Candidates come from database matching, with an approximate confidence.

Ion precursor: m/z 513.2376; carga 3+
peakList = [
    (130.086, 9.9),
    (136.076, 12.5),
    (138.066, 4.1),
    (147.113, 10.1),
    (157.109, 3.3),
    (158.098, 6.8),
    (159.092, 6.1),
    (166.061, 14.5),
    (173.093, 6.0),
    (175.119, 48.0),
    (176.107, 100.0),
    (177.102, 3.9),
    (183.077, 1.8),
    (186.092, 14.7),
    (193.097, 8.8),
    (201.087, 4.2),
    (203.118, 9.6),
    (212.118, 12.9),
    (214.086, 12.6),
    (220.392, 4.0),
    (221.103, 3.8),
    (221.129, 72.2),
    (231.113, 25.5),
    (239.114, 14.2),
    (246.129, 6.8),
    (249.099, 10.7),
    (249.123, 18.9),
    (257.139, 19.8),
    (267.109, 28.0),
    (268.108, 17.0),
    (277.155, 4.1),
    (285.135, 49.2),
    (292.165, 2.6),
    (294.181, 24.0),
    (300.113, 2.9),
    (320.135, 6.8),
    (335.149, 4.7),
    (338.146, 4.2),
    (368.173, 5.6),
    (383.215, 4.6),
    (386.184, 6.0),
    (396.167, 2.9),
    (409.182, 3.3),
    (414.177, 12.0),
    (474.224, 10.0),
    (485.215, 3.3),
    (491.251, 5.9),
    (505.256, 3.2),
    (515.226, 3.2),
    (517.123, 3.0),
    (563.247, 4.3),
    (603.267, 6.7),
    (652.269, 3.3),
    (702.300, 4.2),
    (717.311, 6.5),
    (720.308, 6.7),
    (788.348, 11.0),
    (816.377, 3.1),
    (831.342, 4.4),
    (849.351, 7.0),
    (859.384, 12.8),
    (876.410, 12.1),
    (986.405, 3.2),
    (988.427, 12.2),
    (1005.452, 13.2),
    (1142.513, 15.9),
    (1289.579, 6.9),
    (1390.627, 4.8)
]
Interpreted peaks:
m/z 175.12: y1
m/z 491.25: y3
m/z 246.13: y3++
m/z 876.41: y7
m/z 1005.45: y8
m/z 1142.51: y9
m/z 1289.58: y10
m/z 1390.63: y11
m/z 249.12: b2
m/z 157.11: y1-H2O
m/z 474.22: y3-NH3
m/z 603.27: y4-NH3
m/z 717.31: y5-NH3
m/z 788.35: y6-NH3
m/z 859.38: y7-NH3
m/z 988.43: y8-NH3
m/z 563.25: y9-NH3++
m/z 231.11: b2-H2O
m/z 515.23: b9-H2O++
m/z 221.13: a2
m/z 320.14: int HEA-H2O
m/z 338.15: int HEA
m/z 368.17: int TFH-H2O
m/z 386.18: int TFH
m/z 396.17: int FHE-H2O
m/z 409.18: int HEAA
m/z 414.18: int FHE
m/z 485.22: int FHEA
Matches:
1. FTFHEAANEC[+57.0215]RR [99%]
Modified residues: carbamidomethylation on C10
Chemical formula: C65H96N22O20S
Precursor mass error: +1.2 ppm
Explained intensity: 42%
Backbone bonds with an ion: 7 of 11
Protein: Aggrecan core protein (ACAN, F7C3C6)
Order not fixed by the main ion series: A6-E9, C10-R11

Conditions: The sample comes from Equus caballus. The sample: material: synovial fluid; health: osteochondrosis; extract: ProteoMiner low-abundance protein enrichment, on-bead tryptic digest. The digestion used trypsin. The experiment used Q Exactive as its mass spectrometer.